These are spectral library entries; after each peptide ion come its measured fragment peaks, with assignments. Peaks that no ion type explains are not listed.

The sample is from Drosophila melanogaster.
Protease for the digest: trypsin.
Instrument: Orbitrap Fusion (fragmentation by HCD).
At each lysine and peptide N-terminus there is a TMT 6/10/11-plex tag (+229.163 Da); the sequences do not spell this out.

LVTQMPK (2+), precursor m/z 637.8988
1) 230.114 ... 3.2 [int TQ]
2) 230.170 ... 82.6 [whole tag]
3) 311.171 ... 2.2 [int VTQ-H2O]
4) 315.259 ... 25.7 [a1]
5) 329.182 ... 1.9 [int VTQ]
6) 343.254 ... 56.8 [b1]
7) 376.276 ... 22.1 [y1]
8) 414.328 ... 7.7 [a2]
9) 442.323 ... 33.4 [b2]
10) 473.328 ... 100.0 [y2]
11) 515.375 ... 2.0 [a3]
12) 525.360 ... 3.1 [b3-H2O]
13) 543.370 ... 18.0 [b3]
14) 586.358 ... 1.8 [y3-H2O]
15) 604.369 ... 22.1 [y3]
16) 628.894 ... 2.9 [precursor-H2O++]
17) 629.387 ... 4.3 [precursor-NH3++]
18) 643.434 ... 8.9 [a4]
19) 653.419 ... 7.9 [b4-H2O]
20) 671.429 ... 43.2 [b4]
21) 714.418 ... 2.2 [y4-H2O]
22) 715.401 ... 5.5 [y4-NH3]
23) 732.429 ... 8.6 [y4]
24) 774.475 ... 7.7 [a5]
25) 802.470 ... 31.5 [b5]
26) 833.476 ... 28.7 [y5]
27) 932.544 ... 20.2 [y6]
Match confidence: secure, 99%

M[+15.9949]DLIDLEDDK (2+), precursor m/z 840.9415
1) 230.170 ... 100.0 [whole tag]
2) 376.275 ... 70.8 [y1]
3) 428.234 ... 50.0 [b2-CH4SO]
4) 491.302 ... 31.6 [y2]
5) 492.232 ... 7.7 [b2]
6) 541.318 ... 22.9 [b3-CH4SO]
7) 605.317 ... 3.3 [b3]
8) 606.330 ... 12.5 [y3]
9) 654.402 ... 13.6 [b4-CH4SO]
10) 735.372 ... 9.8 [y4]
11) 769.429 ... 41.8 [b5-CH4SO]
12) 808.942 ... 61.0 [precursor-CH4SO++]
13) 809.444 ... 80.2 [precursor-CH4SO++ 13C]
14) 833.428 ... 4.8 [b5]
15) 848.456 ... 24.6 [y5]
16) 882.513 ... 6.0 [b6-CH4SO]
17) 963.483 ... 15.7 [y6]
18) 1011.557 ... 6.1 [b7-CH4SO]
19) 1076.567 ... 6.8 [y7]
20) 1126.582 ... 9.2 [b8-CH4SO]
21) 1127.585 ... 9.3 [b8-CH4SO 13C]
22) 1189.650 ... 7.7 [y8]
23) 1241.611 ... 6.2 [b9-CH4SO]
24) 1304.678 ... 5.2 [y9]
Match confidence: secure, 99%

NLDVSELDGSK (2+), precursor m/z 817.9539
1) 230.170 ... 74.1 [whole tag]
2) 316.218 ... 10.2 [a1]
3) 344.213 ... 42.6 [b1]
4) 376.275 ... 22.5 [y1]
5) 429.302 ... 13.3 [a2]
6) 457.297 ... 17.4 [b2]
7) 463.307 ... 9.1 [y2]
8) 502.318 ... 2.2 [y3-H2O]
9) 520.329 ... 86.6 [y3]
10) 555.297 ... 4.4 [b3-NH3]
11) 572.324 ... 100.0 [b3]
12) 635.356 ... 19.6 [y4]
13) 643.397 ... 4.9 [a4]
14) 671.392 ... 22.0 [b4]
15) 730.429 ... 2.8 [y5-H2O]
16) 740.416 ... 2.3 [b5-H2O]
17) 748.440 ... 17.1 [y5]
18) 758.424 ... 14.6 [b5]
19) 808.948 ... 8.0 [precursor-H2O++]
20) 809.444 ... 12.2 [precursor-NH3++]
21) 859.472 ... 9.4 [y6-H2O]
22) 869.456 ... 4.6 [b6-H2O]
23) 877.483 ... 8.7 [y6]
24) 887.467 ... 24.2 [b6]
25) 946.503 ... 2.5 [y7-H2O]
26) 964.514 ... 25.7 [y7]
27) 972.556 ... 2.4 [a7]
28) 1000.551 ... 8.7 [b7]
29) 1045.572 ... 2.4 [y8-H2O]
30) 1063.583 ... 22.1 [y8]
31) 1097.565 ... 2.0 [b8-H2O]
32) 1098.550 ... 2.3 [b8-NH3]
33) 1115.577 ... 33.6 [b8]
34) 1160.598 ... 1.7 [y9-H2O]
35) 1172.598 ... 3.8 [b9]
36) 1178.609 ... 11.2 [y9]
37) 1259.631 ... 3.8 [b10]
38) 1291.693 ... 6.2 [y10]
Match confidence: secure, 99%